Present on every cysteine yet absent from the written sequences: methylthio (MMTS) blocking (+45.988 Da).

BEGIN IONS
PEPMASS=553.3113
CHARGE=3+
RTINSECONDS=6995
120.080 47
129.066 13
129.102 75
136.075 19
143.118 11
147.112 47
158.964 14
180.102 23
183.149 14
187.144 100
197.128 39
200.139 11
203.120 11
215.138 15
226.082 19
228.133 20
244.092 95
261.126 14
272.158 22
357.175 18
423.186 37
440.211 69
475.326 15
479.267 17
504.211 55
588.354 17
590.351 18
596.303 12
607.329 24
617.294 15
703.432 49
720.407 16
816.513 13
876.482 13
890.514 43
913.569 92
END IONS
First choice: LM[Oxidation]DQIQPIIDSLKK, very high, 99%
Chemical formula: C73H128N18O23S
Theoretical neutral mass: 1656.9120 Da
Mass error: +0.0 ppm
Explained intensity: 46%
Bonds covered: 9 of 13
Source protein: Transcription initiation factor IIE subunit alpha (TFA1, P36100)
Protein's organism: Saccharomyces cerevisiae
Observed mass: 1656.912 Da
Assigned peaks: 129.10 y1-H2O, 147.11 y1, 197.13 b2-CH4SO, 261.13 b2, 357.18 internal-DQI, 440.21 b4-CH4SO, 475.33 y4, 504.21 b4, 590.35 y5, 617.29 b5, 703.43 y6, 816.51 y7, 913.57 y8

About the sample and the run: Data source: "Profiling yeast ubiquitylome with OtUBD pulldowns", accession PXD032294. Sampled organism(s): Saccharomyces cerevisiae. Conditions of this sample: material: whole cell lysate, affinity pulldown eluate; medium: YPD; time: mid-exponential phase. Digestion was done with trypsin. Acquisition was done on Q Exactive.